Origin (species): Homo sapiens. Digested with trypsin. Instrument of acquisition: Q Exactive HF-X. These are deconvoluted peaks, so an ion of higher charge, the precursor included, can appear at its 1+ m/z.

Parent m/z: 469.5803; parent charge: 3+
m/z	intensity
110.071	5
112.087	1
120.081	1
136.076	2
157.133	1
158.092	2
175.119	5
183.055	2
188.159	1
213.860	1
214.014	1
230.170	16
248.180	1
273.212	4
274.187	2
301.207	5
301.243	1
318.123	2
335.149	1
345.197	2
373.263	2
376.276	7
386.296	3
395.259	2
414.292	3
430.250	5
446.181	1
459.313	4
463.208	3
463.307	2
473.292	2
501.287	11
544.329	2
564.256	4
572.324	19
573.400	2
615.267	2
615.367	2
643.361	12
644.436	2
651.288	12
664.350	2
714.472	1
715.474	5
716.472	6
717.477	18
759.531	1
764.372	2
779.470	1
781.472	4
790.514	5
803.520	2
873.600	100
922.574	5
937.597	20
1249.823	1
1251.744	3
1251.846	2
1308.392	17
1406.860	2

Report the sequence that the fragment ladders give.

Precursor at m/z 469.5803 and 3+, hence neutral mass 1405.719 Da.

Take water plus a proton (19.018) as the start and read the y series from the C-terminus:
y1 175.119: +156.101 = R
y2 335.149: +160.030 = C(+57.02)
y3 463.208: +128.059 = Q
y4 564.256: +101.048 = T
y5 651.288: +87.032 = S
y6 764.372: +113.084 = L/I
The whole peptide (MH+) lies 642.35 above the last y ion, matching residues left unassigned

b ladder (N-terminus first), start = proton (1.007):
b1 301.207: +300.200 = A with the terminal +229.16
b2 430.250: +129.043 = E
b3 501.287: +71.037 = A
b4 572.324: +71.037 = A
b5 643.361: +71.037 = A

We match the spectrum to [TMT6plex]-AEAAALSTQC[Carbamidomethyl]R, calculated mass 1405.719 Da. The mass differences alone cannot distinguish L from I.

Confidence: near certain
Fragment ions:
112.087,imm(R-NH3)
158.092,y1-NH3
175.119,y1
230.170,tag ion
273.212,a1
301.207,b1
318.123,y2-NH3
335.149,y2
430.250,b2
446.181,y3-NH3
463.208,y3
473.292,a3
501.287,b3
544.329,a4
564.256,y4
572.324,b4
615.367,a5
643.361,b5
651.288,y5
764.372,y6